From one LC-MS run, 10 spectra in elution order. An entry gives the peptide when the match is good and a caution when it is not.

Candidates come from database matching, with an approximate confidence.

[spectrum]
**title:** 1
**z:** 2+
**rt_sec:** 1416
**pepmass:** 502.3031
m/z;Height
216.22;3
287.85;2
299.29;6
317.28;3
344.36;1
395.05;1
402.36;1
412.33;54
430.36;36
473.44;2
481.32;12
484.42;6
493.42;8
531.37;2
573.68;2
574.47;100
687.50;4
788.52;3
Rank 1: NTTIPTK(tmt) 0.95
Modifications: a TMT 6/10/11-plex tag on K7; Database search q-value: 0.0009; Order not shown by the fragments: N1-T2, P5-K7
Annotation: 574.47 y3 +PTK(tmt) | 687.50 y4 +I | 788.52 y5 +T | 216.22 b2 +NT | 317.28 b3 +T | 430.36 b4 +I | 299.29 b3-H2O | 412.33 b4-H2O | 493.42 prec-H2O²⁺

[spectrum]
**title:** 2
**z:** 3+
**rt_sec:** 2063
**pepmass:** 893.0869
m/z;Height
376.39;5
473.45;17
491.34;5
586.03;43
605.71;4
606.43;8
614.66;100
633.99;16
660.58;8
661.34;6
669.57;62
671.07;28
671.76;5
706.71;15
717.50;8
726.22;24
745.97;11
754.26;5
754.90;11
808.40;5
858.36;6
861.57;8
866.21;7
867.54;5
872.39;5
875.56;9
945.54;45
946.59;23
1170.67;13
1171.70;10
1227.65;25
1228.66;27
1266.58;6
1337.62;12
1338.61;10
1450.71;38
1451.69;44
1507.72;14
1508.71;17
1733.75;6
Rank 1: (tmt)-GM(ox)N(deam)GDSSENQALGPQPNQDDK(tmt) 0.80
Annotation: 376.39 y1 +K(tmt) | 491.34 y2 +D | 945.54 y6 | 1170.67 y8 +PQ | 586.03 y8²⁺ | 1227.65 y9 +G | 614.66 y9²⁺ | 671.07 y10²⁺ +L | 706.71 y11²⁺ +A | 808.40 b6 | 1266.58 b10 | 633.99 b10²⁺ | 1337.62 b11 +A | 669.57 b11²⁺ | 1450.71 b12 +L | 726.22 b12²⁺ | 1507.72 b13 +G | 754.26 b13²⁺ | 660.58 b11-H2O²⁺ | 473.45 y6²⁺ or y2-H2O | 946.59 y6 isotope | 1171.70 y8 isotope | 1338.61 b11 isotope

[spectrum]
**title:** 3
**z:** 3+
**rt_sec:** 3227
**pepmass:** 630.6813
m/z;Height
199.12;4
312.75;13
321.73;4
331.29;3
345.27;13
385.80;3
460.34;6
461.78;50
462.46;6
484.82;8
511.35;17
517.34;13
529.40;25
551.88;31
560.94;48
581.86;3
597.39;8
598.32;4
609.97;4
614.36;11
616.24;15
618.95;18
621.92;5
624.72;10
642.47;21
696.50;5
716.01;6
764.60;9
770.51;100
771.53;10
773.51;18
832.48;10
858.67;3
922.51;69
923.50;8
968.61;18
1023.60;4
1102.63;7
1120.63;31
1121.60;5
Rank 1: (tmt)-TPTLQPTPEVHN(deam)GLR 0.99
Modifications: a TMT 6/10/11-plex tag on the N-terminus and deamidation on N12; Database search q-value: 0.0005; Order not shown by the fragments: P2-T3, P8-E9, G13-L14
Annotation: 345.27 y3 +GLR | 460.34 y4 +N(deam) | 597.39 y5 +H | 696.50 y6 +V | 922.51 y8 +PE | 461.78 y8²⁺ | 1023.60 y9 +T | 1120.63 y10 +P | 560.94 y10²⁺ | 331.29 b1 +(tmt)-T | 529.40 b3 +PT | 642.47 b4 +L | 321.73 b4²⁺ | 770.51 b5 +Q | 385.80 b5²⁺ | 968.61 b7 +PT | 484.82 b7²⁺ | 716.01 b11²⁺ | 773.51 b12²⁺ +N(deam) | 858.67 b14²⁺ +GL | 1102.63 y10-H2O | 551.88 y10-H2O²⁺ | 511.35 b3-H2O | 764.60 b12-H2O²⁺ | 614.36 a4 | 598.32 y5 isotope | 771.53 b5 isotope | 923.50 y8 isotope | 1121.60 y10 isotope

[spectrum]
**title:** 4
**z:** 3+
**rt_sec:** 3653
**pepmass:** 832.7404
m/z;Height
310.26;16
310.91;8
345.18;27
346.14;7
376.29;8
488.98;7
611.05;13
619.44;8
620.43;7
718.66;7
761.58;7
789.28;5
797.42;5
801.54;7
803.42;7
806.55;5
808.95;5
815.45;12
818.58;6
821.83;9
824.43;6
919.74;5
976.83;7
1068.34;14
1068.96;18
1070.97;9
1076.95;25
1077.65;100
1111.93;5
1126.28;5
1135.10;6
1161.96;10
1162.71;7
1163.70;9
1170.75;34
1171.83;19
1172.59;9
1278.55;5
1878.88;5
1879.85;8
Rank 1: (tmt)-N(deam)NSNTC(cam)NIENELEDSRK(tmt) 0.20; or (tmt)-NNSNTC(cam)NIEN(deam)ELEDSRK(tmt) 0.20
The peaks do not settle the modification site.
Annotation (top candidate): 376.29 y1 +K(tmt) | 619.44 y3 +SR | 310.26 y3²⁺ | 488.98 y6²⁺ +LED | 1076.95 y16²⁺ | 345.18 b1 +(tmt)-N(deam) | 1068.34 y16-NH3²⁺

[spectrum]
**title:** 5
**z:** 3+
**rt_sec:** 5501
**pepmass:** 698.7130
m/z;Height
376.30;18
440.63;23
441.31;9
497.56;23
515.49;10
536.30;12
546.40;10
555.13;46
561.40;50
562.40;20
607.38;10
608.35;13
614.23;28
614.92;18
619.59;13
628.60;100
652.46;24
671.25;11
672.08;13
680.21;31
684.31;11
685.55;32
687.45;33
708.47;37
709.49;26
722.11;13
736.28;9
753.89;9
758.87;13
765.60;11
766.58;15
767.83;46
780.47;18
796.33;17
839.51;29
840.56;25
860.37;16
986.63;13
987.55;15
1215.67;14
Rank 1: (tmt)-AITHLNNN(deam)FMFGQK(tmt) 0.40; or (tmt)-AITHLN(deam)NNFMFGQK(tmt) 0.35; or (tmt)-AITHLNN(deam)NFMFGQK(tmt) 0.25
The peaks do not settle the modification site.
Annotation (top candidate): 376.30 y1 +K(tmt) | 561.40 y3 +GQ | 708.47 y4 +F | 839.51 y5 +M | 986.63 y6 +F | 1215.67 y8 +NN(deam) | 608.35 y8²⁺ | 722.11 y10²⁺ +LN | 515.49 b3 +(tmt)-AIT | 652.46 b4 +H | 765.60 b5 +L | 497.56 b7²⁺ +NN | 555.13 b8²⁺ +N(deam) | 628.60 b9²⁺ +F | 767.83 b11²⁺ +MF | 796.33 b12²⁺ +G | 860.37 b13²⁺ +Q | 619.59 b9-H2O²⁺ | 562.40 y3 isotope

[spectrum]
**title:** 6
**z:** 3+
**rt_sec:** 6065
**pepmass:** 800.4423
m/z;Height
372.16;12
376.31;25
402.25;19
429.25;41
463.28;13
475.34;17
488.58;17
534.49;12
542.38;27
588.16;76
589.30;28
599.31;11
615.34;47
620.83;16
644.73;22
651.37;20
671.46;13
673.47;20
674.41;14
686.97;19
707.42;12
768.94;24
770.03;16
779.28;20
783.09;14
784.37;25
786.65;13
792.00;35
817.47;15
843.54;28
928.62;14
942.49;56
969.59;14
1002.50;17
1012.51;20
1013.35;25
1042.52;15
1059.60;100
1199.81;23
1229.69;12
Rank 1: (tmt)-QQQ(deam)FNVQALVAVGDHASK(tmt) 0.40; or (tmt)-QQ(deam)QFNVQALVAVGDHASK(tmt) 0.35; or (tmt)-Q(deam)QQFNVQALVAVGDHASK(tmt) 0.15; or (tmt)-QQQFN(deam)VQALVAVGDHASK(tmt) 0.05
The peaks do not settle the modification site.
Annotation (top candidate): 376.31 y1 +K(tmt) | 463.28 y2 +S | 534.49 y3 +A | 671.46 y4 +H | 843.54 y6 +GD | 942.49 y7 +V | 615.34 b3 +(tmt)-QQQ(deam) | 779.28 b12²⁺ | 1012.51 b17²⁺ or y17-H2O²⁺

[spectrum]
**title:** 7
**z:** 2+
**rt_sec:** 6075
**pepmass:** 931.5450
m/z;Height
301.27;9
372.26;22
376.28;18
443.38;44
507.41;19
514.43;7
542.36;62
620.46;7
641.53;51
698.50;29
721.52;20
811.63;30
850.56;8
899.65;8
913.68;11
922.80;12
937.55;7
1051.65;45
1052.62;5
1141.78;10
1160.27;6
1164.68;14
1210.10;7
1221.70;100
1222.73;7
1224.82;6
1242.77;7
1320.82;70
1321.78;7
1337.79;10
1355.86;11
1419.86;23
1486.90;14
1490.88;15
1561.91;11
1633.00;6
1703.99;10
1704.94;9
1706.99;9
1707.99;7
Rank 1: (tmt)-AAAVVGINSETIMK(tmt) 0.99
Modifications: a TMT 6/10/11-plex tag on the N-terminus and a TMT 6/10/11-plex tag on K14; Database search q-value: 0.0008; Order not shown by the fragments: none
Annotation: 376.28 y1 +K(tmt) | 507.41 y2 +M | 620.46 y3 +I | 721.52 y4 +T | 850.56 y5 +E | 937.55 y6 +S | 1051.65 y7 +N | 1164.68 y8 +I | 1221.70 y9 +G | 1320.82 y10 +V | 1419.86 y11 +V | 1490.88 y12 +A | 1561.91 y13 +A | 301.27 b1 +(tmt)-A | 372.26 b2 +A | 443.38 b3 +A | 542.36 b4 +V | 641.53 b5 +V | 698.50 b6 +G | 811.63 b7 +I | 1141.78 b10 +NSE | 1242.77 b11 +T | 1355.86 b12 +I | 1486.90 b13 +M | 1224.82 b11-H2O | 1337.79 b12-H2O | 514.43 a4 | 922.80 prec-H2O²⁺ | 1052.62 y7 isotope | 1222.73 y9 isotope | 1321.78 y10 isotope

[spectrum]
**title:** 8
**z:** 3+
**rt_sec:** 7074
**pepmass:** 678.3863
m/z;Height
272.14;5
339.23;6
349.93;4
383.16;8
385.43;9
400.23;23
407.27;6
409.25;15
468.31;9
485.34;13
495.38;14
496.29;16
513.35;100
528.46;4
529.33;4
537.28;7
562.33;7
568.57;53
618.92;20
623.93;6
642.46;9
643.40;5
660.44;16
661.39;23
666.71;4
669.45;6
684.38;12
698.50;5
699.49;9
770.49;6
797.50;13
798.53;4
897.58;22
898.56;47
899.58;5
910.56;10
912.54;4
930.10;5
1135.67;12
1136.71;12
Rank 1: (tmt)-Q(deam)GILGAQPQLIFQPHR 0.85
Modifications: a TMT 6/10/11-plex tag on the N-terminus and deamidation on Q1; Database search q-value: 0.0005; Order not shown by the fragments: Q1-L4, P8-Q9, P14-H15
Annotation: 409.25 y3 +PHR | 537.28 y4 +Q | 684.38 y5 +F | 797.50 y6 +I | 910.56 y7 +L | 1135.67 y9 +PQ | 568.57 y9²⁺ | 642.46 b4 | 699.49 b5 +G | 770.49 b6 +A | 898.56 b7 +Q | 562.33 b9²⁺ +PQ | 618.92 b10²⁺ +L | 930.10 b15²⁺ | 798.53 y6 isotope | 899.58 b7 isotope

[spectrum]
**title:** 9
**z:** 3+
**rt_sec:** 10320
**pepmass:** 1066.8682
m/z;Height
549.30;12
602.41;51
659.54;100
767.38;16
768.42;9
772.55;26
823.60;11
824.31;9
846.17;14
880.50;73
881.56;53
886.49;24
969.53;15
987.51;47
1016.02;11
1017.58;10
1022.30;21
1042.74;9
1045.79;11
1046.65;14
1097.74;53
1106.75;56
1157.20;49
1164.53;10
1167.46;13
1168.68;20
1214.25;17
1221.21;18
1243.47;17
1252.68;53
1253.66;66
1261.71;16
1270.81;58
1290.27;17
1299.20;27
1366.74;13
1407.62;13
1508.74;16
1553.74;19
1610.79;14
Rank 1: ETTQNALQTPC(cam)YTPYYVAPEVLGPEK(tmt) 0.90
Modifications: carbamidomethylation on C11 and a TMT 6/10/11-plex tag on K26; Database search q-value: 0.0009; Order not shown by the fragments: E1-L7, P10-Y12, P14-V17, P19-E20, P24-K26
Annotation: 602.41 y3 +PEK(tmt) | 659.54 y4 +G | 772.55 y5 +L | 1097.74 y8 +PEV | 549.30 y8²⁺ | 1168.68 y9 +A | 846.17 y13²⁺ | 1106.75 y17²⁺ | 1157.20 y18²⁺ +T | 1221.21 y19²⁺ +Q | 886.49 b8 | 987.51 b9 +T | 1407.62 b12 +PC(cam)Y | 1508.74 b13 +T | 1016.02 b17²⁺ | 1164.53 b20²⁺ +APE | 1214.25 b21²⁺ +V | 1270.81 b22²⁺ +L | 1299.20 b23²⁺ +G | 1042.74 b18-H2O²⁺ | 1261.71 b22-H2O²⁺ | 1290.27 b23-H2O²⁺

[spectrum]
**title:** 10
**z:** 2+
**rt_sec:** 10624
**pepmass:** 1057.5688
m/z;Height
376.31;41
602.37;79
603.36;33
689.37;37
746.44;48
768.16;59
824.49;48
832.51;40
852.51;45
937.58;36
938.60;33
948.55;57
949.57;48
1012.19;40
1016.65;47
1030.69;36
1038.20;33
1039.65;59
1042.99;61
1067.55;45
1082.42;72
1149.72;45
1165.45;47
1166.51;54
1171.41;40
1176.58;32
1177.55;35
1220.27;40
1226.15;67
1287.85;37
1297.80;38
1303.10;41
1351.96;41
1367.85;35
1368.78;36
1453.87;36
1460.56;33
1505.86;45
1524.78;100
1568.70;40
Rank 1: (tmt)-SYESQIEVMAAEVAK(tmt) at M+1 0.50; or (tmt)-SYESQ(deam)IEVMAAEVAK(tmt) 0.10
Deamidation and a 13C precursor both add about 1 Da.
Annotation (top candidate): 376.31 y1 +K(tmt) | 746.44 y5 | 948.55 y7 +MA | 1176.58 y9 +EV | 824.49 b5 | 937.58 b6 +I

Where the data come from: The sample comes from Homo sapiens. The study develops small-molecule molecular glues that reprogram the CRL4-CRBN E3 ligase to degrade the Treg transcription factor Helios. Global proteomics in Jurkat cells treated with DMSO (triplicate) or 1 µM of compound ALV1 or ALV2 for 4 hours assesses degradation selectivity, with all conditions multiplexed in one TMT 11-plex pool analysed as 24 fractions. Conditions of this sample: run type: fraction series; strain: Jurkat; material: cells; health: T-cell acute lymphoblastic leukemia cell line; time: 4 hours; tmt channels: vehicle (DMSO) x3, ALV1 1 µM, ALV2 1 µM; fraction: 23. Protease for the digest: trypsin. The instrument was Orbitrap Fusion Lumos, and the fragmentation method was CID. Fragment tolerance: 0.5 m/z.